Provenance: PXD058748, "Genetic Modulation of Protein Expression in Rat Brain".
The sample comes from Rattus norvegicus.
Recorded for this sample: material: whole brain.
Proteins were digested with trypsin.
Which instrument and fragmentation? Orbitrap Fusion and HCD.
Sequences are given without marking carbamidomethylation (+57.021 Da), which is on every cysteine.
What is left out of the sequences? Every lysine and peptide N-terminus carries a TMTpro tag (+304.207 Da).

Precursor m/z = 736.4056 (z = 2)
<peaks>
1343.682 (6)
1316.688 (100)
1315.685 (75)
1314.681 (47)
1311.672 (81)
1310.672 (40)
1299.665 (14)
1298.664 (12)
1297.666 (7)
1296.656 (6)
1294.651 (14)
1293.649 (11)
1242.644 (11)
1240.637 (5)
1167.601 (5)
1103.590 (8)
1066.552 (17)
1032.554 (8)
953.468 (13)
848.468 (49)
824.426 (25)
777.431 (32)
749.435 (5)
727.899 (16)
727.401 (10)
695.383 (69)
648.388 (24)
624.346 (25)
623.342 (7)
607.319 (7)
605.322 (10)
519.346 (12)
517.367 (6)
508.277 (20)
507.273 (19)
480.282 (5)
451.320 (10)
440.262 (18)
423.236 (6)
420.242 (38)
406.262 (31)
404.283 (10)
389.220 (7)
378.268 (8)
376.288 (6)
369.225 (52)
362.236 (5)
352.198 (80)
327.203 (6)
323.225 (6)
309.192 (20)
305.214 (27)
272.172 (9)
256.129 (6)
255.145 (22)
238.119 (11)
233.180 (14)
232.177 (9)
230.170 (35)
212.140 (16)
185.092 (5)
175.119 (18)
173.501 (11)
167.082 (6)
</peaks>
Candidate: TLEEAPSAPPR (secure, 99%)
PTMs: only the fixed ones | Chemical formula: C58[13C]7H107N15[15N]2O21 | Monoisotopic mass: 1470.8003 Da | Explained intensity: 47% | Bonds covered: 9 of 10 | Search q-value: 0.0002 | Protein: Roundabout guidance receptor 1 (Robo1, A0A0G2JW21) | Position in protein: 785-795 | Taxon: Rattus norvegicus | Measured neutral mass: 1470.797 Da
Labelled peaks:
<peaks>
1343.682 (6) = n/a
1316.688 (100) = n/a
1315.685 (75) = n/a
1314.681 (47) = n/a
1311.672 (81) = n/a
1310.672 (40) = n/a
1299.665 (14) = n/a
1298.664 (12) = n/a
1297.666 (7) = n/a
1296.656 (6) = n/a
1294.651 (14) = n/a
1293.649 (11) = n/a
1242.644 (11) = n/a
1240.637 (5) = n/a
1167.601 (5) = n/a
1103.590 (8) = b8
1066.552 (17) = y10
1032.554 (8) = b7
953.468 (13) = y9
848.468 (49) = b5
824.426 (25) = y8
777.431 (32) = b4
749.435 (5) = a4
727.899 (16) = precursor-NH3++
727.401 (10) = precursor-H2O++
695.383 (69) = y7
648.388 (24) = b3
624.346 (25) = y6
623.342 (7) = n/a
607.319 (7) = y6-NH3
605.322 (10) = n/a
519.346 (12) = b2
517.367 (6) = n/a
508.277 (20) = n/a
507.273 (19) = n/a
480.282 (5) = n/a
451.320 (10) = n/a
440.262 (18) = y4
423.236 (6) = y4-NH3
420.242 (38) = n/a
406.262 (31) = b1
404.283 (10) = n/a
389.220 (7) = n/a
378.268 (8) = a1
376.288 (6) = n/a
369.225 (52) = y3
362.236 (5) = n/a
352.198 (80) = y3-NH3
327.203 (6) = n/a
323.225 (6) = n/a
309.192 (20) = n/a
305.214 (27) = whole tag
272.172 (9) = y2
256.129 (6) = internal APS
255.145 (22) = y2-NH3
238.119 (11) = internal APS-H2O
233.180 (14) = n/a
232.177 (9) = n/a
230.170 (35) = n/a
212.140 (16) = n/a
185.092 (5) = internal PS
175.119 (18) = y1
173.501 (11) = n/a
167.082 (6) = internal PS-H2O
</peaks>